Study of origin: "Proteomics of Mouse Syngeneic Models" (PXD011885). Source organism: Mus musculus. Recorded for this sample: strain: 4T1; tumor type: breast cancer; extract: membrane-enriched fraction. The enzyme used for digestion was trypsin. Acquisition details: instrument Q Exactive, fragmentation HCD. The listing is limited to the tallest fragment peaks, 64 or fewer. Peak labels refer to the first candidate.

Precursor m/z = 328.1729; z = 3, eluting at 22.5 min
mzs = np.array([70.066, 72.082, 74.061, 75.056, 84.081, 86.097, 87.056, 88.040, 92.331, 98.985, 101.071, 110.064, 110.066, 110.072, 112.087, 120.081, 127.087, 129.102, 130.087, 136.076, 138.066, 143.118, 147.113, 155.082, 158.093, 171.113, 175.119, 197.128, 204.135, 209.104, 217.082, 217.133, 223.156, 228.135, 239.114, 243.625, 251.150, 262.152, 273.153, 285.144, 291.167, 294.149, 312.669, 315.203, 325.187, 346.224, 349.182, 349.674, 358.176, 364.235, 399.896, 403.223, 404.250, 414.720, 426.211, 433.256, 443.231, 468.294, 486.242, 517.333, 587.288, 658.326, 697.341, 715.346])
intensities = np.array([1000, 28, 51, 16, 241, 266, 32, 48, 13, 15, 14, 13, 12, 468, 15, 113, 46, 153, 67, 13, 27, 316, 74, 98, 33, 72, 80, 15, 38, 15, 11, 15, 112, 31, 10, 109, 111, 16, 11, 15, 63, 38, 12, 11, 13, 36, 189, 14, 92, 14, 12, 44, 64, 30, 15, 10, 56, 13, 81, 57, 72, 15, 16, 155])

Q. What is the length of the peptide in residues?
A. 10 residues long.

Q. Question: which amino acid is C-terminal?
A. Arginine [R].

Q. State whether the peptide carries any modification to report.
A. Nope.

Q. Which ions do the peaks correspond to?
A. 70.066 imm P | 110.072 imm H | 143.118 internal-GI-CO | 86.097 imm L/I | 349.182 y3 | 715.346 y7 | 243.625 y4++ | 155.082 b2 | 358.176 y7++ | 486.242 y4 | 175.119 y1 | 171.113 internal-GI | 587.288 y5 | 443.231 y9++ | 74.061 imm T | 127.087 a2 | 294.149 y5++ | 158.093 y1-NH3 | 228.135 internal-GIG | 414.720 y8++ | 697.341 y7-H2O | 262.152 y2 | 285.144 y5-H2O++ | 658.326 y6 | 112.087 imm R-NH3 | 325.187 b4 | 239.114 internal-TH

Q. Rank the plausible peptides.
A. PGIGATHSSR
Certainty: 0.99
Runners-up: none found

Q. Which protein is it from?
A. Small ribosomal subunit protein uS19 (Rps15, P62843), residues 131 to 140.

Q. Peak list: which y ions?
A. y1, y2, y3, y4, y5, y6, y7, y8 and y9.